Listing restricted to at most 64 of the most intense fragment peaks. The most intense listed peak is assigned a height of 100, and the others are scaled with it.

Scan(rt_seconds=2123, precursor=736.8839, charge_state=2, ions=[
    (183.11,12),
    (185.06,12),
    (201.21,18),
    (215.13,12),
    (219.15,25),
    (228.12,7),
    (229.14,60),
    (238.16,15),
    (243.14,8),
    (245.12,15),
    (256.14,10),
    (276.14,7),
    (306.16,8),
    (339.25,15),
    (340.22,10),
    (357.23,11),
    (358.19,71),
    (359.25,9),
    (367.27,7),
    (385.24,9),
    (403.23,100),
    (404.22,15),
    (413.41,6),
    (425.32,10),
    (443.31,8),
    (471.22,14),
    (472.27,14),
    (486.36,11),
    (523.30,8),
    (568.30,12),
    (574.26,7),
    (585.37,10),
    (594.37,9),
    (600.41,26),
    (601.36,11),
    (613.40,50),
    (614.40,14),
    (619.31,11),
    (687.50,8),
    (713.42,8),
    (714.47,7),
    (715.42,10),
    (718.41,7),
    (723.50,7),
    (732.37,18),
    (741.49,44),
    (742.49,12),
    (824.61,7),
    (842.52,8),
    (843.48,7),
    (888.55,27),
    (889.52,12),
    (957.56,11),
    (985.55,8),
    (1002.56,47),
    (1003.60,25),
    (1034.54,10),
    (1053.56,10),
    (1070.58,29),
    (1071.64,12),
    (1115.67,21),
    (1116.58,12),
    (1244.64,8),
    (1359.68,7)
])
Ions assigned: 219.15 (y2) | 306.16 (y3) | 403.23 (y4) | 613.40 (y6) | 741.49 (y7) | 888.55 (y8) | 1002.56 (y9) | 1115.67 (y10) | 1244.64 (y11) | 1359.68 (y12) | 229.14 (b2) | 358.19 (b3) | 471.22 (b4) | 585.37 (b5) | 732.37 (b6) | 957.56 (b8) | 1070.58 (b9) | 385.24 (y4-H2O) | 723.50 (y7-H2O) | 985.55 (y9-NH3) | 568.30 (b5-NH3) | 715.42 (b6-NH3) | 842.52 (b7-H2O) | 1053.56 (b9-NH3) | 201.21 (a2) | 443.31 (a4) | 359.25 (b3 isotope) | 404.22 (y4 isotope) | 614.40 (y6 isotope) | 742.49 (y7 isotope) | 889.52 (y8 isotope) | 1003.60 (y9 isotope) | 1071.64 (b9 isotope) | 1116.58 (y10 isotope)
Peptide call: LDELNFKPLPSAE, confident
Modified residues: none
Chemical formula: C67H105N15O22
Calculated monoisotopic mass: 1471.7559 Da
Explained intensity: 71%
Bond coverage: 11 of 12

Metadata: Recorded for this sample: organism: enrichment culture (Acetobacterium wieringae and Comamonas sp.); material: cells; medium: H2/bicarbonate minimal medium; treatment: no isoprene; time: 10 days. Protease used: trypsin. Spectra were recorded on Orbitrap Fusion Lumos using HCD fragmentation. Fragment tolerance: 0.5 m/z.